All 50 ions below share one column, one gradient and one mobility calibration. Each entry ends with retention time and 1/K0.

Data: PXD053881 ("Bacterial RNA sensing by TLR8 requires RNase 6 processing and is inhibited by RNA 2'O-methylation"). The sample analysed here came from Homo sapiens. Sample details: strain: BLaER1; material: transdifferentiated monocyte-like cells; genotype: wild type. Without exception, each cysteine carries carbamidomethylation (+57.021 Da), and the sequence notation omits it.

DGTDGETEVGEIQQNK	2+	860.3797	26.8	1.038
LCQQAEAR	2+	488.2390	5.6	0.813
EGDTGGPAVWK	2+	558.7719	24.8	0.859
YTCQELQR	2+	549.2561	12.6	0.872
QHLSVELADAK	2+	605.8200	23.8	0.923
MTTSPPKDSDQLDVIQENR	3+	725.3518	40.2	0.882
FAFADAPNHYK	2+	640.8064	33.7	0.956
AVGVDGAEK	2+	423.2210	5.3	0.749
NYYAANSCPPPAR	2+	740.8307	17.7	0.973
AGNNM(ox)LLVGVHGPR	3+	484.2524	40.6	0.785
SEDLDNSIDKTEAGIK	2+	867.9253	35.4	1.070
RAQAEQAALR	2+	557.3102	6.3	0.874
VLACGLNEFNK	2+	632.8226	43.8	0.935
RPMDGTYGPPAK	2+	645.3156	12.4	0.944
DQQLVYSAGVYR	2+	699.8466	45.9	0.968
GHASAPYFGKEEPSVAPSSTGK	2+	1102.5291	27.4	1.303
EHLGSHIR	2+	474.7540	3.1	0.793
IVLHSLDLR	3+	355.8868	43.0	0.750
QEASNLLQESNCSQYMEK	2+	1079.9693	47.2	1.181
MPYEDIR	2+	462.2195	26.9	0.841
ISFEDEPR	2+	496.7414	28.7	0.832
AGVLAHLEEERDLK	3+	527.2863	37.2	0.802
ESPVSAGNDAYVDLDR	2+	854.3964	48.6	1.059
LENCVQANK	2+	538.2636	29.4	0.866
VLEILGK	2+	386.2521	42.8	0.740
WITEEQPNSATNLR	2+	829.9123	42.5	1.036
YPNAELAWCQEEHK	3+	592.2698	41.2	0.841
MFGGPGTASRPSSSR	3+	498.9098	12.7	0.789
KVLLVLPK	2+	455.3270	37.9	0.813
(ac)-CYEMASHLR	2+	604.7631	34.6	0.915
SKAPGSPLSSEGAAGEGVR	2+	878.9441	19.7	1.059
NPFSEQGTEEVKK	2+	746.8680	15.6	1.018
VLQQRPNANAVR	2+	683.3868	9.1	0.959
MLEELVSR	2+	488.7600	41.9	0.818
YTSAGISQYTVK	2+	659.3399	32.5	0.970
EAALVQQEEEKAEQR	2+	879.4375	25.3	1.135
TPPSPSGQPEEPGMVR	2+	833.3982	28.1	1.035
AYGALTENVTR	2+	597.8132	29.3	0.909
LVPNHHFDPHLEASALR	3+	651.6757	38.2	0.867
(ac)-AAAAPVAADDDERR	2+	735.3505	19.9	1.041
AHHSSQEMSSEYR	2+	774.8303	4.3	0.981
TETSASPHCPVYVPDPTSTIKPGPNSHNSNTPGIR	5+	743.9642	46.5	0.995
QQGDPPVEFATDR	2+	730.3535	36.1	0.979
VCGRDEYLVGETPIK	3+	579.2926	40.4	0.851
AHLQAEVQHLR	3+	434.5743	12.9	0.750
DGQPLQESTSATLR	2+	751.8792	32.0	0.989
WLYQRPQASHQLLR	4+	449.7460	36.0	0.810
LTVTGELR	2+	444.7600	27.3	0.785
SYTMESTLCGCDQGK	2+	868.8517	35.4	1.046
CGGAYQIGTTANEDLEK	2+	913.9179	39.6	1.078